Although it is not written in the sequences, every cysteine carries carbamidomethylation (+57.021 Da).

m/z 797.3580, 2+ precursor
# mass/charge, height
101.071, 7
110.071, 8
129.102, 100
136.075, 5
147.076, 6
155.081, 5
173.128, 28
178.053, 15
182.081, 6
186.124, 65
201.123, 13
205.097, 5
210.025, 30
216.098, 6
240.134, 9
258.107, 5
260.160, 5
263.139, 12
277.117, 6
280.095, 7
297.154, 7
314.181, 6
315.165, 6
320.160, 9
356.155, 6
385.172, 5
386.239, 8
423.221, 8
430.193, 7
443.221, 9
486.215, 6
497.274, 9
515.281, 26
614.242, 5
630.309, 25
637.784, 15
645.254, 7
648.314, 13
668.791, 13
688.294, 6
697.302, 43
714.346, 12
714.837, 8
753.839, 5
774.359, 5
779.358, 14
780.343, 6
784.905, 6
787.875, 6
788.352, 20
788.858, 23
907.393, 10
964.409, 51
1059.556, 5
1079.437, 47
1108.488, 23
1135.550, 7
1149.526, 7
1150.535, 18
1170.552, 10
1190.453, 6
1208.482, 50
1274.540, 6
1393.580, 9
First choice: SLGKEDGSGDRGDGPF
Match confidence: 0.99
Mods: none; Molecular formula: C65H100N20O27; Monoisotopic mass: 1592.7067 Da; Precursor mass error: -3.3 ppm; Share of listed intensity explained: 57%; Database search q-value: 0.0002; Stretches of unproven order: G9-D10, R11-D13, P15-F16
Fragment matches:
155.08,internal GP
173.13,a2+
186.12,internal GK
201.12,b2+
240.13,b3-H2O+
263.14,y2+
297.15,internal GKE-H2O
315.17,internal GKE
320.16,y3+
386.24,b4+
430.19,internal GKED
497.27,b5-H2O+
515.28,b5+
630.31,b6+
637.78,b13++
648.31,y6+
668.79,y13++
688.29,y14-H2O++
697.30,y14++
753.84,y15++
774.36,b8+
788.35,prec-H2O++
788.86,prec-H2O++ M+1
907.39,y9+
964.41,y10+
1079.44,y11+
1208.48,y12+

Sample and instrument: Source organism: Homo sapiens. Digestion enzyme: chymotrypsin. Mass spectrometer: Q Exactive Plus. Fragmentation method: HCD.